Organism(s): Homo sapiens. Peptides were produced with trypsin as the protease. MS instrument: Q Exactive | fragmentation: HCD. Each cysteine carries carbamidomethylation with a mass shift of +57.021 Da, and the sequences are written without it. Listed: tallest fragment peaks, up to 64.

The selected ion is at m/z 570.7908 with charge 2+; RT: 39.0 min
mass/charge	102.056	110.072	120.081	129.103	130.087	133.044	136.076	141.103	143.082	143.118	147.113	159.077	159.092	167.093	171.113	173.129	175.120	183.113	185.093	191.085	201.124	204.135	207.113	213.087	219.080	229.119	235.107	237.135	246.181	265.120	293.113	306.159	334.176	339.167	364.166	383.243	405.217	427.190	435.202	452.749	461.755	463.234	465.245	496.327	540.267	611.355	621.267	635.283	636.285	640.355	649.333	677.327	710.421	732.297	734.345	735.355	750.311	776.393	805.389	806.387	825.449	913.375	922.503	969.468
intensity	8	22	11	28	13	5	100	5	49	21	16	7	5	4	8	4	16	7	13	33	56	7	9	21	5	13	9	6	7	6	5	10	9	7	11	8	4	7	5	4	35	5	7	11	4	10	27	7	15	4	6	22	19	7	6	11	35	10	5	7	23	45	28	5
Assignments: 147.113 is y1 +K, 246.181 is y2 +V, 383.243 is y3 +H, 496.327 is y4 +L, 611.355 is y5 +D, 710.421 is y6 +V, 825.449 is y7 +D, 922.503 is y8 +P, 461.755 is y8++, 219.080 is b2 +SM, 129.103 is y1-H2O, 130.087 is y1-NH3, 452.749 is y8-H2O++, 191.085 is a2, 465.245 is int VDLH, 540.267 is int PDVDL, 677.327 is int PDVDLH, 110.072 is imm H
Match: SMPDVDLHVK
Posterior probability: 0.99
Modifications: none
Theoretical neutral mass: 1139.5645 Da
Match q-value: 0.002
Observed mass: 1139.567 Da